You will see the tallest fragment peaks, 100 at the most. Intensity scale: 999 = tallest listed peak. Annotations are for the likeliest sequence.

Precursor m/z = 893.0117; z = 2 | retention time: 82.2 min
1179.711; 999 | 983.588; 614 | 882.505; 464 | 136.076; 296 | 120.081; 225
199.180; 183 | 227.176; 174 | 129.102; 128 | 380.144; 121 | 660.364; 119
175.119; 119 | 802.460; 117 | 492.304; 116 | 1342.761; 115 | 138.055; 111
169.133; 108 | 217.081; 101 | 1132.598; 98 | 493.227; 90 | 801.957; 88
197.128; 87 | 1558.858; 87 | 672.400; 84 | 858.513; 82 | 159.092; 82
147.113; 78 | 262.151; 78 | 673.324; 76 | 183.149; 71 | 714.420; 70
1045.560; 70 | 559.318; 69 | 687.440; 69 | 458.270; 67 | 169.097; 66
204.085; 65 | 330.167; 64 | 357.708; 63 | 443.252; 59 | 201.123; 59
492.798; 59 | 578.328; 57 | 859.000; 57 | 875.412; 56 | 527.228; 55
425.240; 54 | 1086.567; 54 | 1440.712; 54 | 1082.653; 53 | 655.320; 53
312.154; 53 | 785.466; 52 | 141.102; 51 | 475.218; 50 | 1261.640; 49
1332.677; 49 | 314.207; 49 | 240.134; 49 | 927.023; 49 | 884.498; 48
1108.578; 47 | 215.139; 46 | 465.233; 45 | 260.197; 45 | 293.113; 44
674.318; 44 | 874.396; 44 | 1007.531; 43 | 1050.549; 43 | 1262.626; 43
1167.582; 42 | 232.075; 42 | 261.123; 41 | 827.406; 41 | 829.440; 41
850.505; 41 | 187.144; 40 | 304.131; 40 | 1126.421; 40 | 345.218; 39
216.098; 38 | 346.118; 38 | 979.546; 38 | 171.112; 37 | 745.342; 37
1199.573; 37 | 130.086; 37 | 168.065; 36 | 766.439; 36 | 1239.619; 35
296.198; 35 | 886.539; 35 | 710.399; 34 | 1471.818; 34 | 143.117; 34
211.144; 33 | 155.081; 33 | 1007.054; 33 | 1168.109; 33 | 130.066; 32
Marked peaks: 175.119: y1, 458.270: y4, 559.318: y5, 672.400: y6, 886.539: y8, 983.588: y9, 492.304: y9 2+, 1082.653: y10, 1179.711: y11, 1342.761: y12, 1471.818: y13, 1558.858: y14, 227.176: b2, 314.207: b3, 443.252: b4, 296.198: b3-H2O, 425.240: b4-H2O, 199.180: a2, 884.498: precursor-NH3 2+, 312.154: internal-LSQ[Deamidated]-H2O, 330.167: internal-LSQ[Deamidated], 380.144: internal-SQ[Deamidated]Y, 493.227: internal-LSQ[Deamidated]Y, 136.076: Y immonium
Candidates:
* ILSQ[Deamidated]YPVPTIITPSVR: 0.99
Share of listed intensity explained: 43%
Organism: Dicentrarchus labrax
Stretches of unproven order: T9-I10, P13-V15

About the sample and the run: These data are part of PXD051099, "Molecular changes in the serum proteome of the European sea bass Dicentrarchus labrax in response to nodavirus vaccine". Biological source: Dicentrarchus labrax. Experimental condition: material: blood serum. The digest was prepared with trypsin. Measurements were performed with Orbitrap Exploris 480 as the instrument.